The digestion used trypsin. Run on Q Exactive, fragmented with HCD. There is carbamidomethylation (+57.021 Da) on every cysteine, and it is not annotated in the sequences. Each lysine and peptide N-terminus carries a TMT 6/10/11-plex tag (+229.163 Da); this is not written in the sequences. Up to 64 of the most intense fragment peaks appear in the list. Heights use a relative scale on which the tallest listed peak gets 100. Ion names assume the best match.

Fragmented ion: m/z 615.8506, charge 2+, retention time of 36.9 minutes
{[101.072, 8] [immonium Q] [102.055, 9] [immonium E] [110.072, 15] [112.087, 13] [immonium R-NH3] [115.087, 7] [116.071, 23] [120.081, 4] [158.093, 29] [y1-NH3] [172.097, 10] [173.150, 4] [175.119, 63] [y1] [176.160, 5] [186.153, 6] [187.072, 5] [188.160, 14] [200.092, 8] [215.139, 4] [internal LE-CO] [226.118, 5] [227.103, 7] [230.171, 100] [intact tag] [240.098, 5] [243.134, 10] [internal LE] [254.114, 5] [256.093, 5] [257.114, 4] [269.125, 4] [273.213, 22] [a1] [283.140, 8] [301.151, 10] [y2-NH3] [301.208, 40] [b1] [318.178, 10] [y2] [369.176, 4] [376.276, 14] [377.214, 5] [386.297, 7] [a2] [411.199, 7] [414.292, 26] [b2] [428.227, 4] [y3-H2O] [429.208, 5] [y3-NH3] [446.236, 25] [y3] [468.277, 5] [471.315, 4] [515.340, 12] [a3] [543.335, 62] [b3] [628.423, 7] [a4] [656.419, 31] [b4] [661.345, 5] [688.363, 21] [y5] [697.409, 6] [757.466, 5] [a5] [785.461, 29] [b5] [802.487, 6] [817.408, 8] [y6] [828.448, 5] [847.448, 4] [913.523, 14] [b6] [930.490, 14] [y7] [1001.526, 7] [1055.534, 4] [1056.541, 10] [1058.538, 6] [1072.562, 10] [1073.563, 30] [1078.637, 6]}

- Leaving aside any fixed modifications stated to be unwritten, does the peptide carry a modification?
  Yes, this peptide carries methylation on E7.

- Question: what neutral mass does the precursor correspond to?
  1229.687 Da, the result of (m/z minus 1.00728) times 2.

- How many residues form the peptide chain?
  Length: 8 residues.

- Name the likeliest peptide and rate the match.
  ALELEQE[Methyl]R, probable

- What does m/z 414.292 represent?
  The signal at m/z 414.292 corresponds to b2, namely the first 2 residues (AL), charge 1+.

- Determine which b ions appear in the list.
  b1, b2, b3, b4, b5 and b6.